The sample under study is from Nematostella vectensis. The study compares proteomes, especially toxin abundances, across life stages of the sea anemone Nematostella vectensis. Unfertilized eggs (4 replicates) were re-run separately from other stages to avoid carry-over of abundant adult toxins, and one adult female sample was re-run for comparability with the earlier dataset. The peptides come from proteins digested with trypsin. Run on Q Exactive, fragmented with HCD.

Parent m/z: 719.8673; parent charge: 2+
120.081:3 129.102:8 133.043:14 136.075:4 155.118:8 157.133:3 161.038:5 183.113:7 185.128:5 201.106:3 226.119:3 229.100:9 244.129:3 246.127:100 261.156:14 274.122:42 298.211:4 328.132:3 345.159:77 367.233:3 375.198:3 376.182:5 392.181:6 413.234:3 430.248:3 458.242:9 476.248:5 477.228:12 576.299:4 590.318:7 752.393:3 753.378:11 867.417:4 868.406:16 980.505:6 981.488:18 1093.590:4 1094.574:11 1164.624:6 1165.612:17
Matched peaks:
129.10  y1-H2O
133.04  a1
136.08  immonium Y
157.13  int(LA-CO)
185.13  int(LA)
244.13  y2-NH3
246.13  a2
261.16  y2
274.12  b2
298.21  int(LAL)
345.16  b3
376.18  y3
392.18  int(LDY)
430.25  a4
458.24  b4
477.23  y4
590.32  y5
753.38  y6
868.41  y7
981.49  y8
1094.57  y9
1165.61  y10
Best hit: C[+57.0215]LALLDYLTN[+0.9840]NK [confident]
Mods: carbamidomethylation on C1 and deamidation on N10 | Formula: C63H103N15O21S | Theoretical neutral mass: 1437.7174 Da | Error: +1.9 ppm | Explained intensity: 82% | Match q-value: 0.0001 | Protein match: Vitellogenin (NEMVEDRAFT_v1g205229, A7S177) | Residues: 48-59